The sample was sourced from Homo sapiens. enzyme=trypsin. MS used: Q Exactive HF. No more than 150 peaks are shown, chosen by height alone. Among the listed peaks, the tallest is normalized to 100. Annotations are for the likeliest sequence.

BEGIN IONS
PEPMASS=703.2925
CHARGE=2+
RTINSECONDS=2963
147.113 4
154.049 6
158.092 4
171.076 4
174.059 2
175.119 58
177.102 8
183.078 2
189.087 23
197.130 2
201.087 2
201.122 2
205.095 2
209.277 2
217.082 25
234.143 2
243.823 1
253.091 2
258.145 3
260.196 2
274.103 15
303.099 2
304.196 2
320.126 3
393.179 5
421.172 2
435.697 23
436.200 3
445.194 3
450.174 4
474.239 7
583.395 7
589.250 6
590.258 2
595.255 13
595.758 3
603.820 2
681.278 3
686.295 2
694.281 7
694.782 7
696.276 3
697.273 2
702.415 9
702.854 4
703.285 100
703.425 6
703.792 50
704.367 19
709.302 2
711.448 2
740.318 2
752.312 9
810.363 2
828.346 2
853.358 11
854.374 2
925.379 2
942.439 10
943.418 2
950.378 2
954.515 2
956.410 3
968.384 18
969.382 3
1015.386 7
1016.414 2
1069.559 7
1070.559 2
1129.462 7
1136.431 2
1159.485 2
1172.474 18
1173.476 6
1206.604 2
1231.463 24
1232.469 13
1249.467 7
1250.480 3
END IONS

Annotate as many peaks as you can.
175.119 (y1 +R), 450.174 (y3 +C[Carbamidomethyl]D), 435.697 (y6^2 +TYR), 595.255 (y9^2 +GFD), 217.082 (b2 +SE), 274.103 (b3 +G), 421.172 (b4 +F), 956.410 (b8), 1231.463 (b10 +C[Carbamidomethyl]D), 158.092 (y1-NH3), 589.250 (y4-NH3), 752.312 (y5-NH3), 853.358 (y6-NH3), 968.384 (y7-NH3), 1172.474 (y9-NH3), 189.087 (a2), 393.179 (a4), 694.281 (precursor-H2O^2), 177.102 (int. GF-CO), 205.095 (int. GF), 320.126 (int. GFD), 436.200 (y6^2 isotope), 590.258 (y4-NH3 isotope), 595.758 (y9^2 isotope), 694.782 (precursor-H2O^2 isotope), 969.382 (y7-NH3 isotope), 1173.476 (y9-NH3 isotope), 1232.469 (b10 isotope)

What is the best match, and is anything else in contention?
SEGFDTYRC[Carbamidomethyl]DR [high]

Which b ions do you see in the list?
b2, b3, b4, b8 and b10.

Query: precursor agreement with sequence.
The error is -1.7 ppm, given a calculated m/z of 703.2937.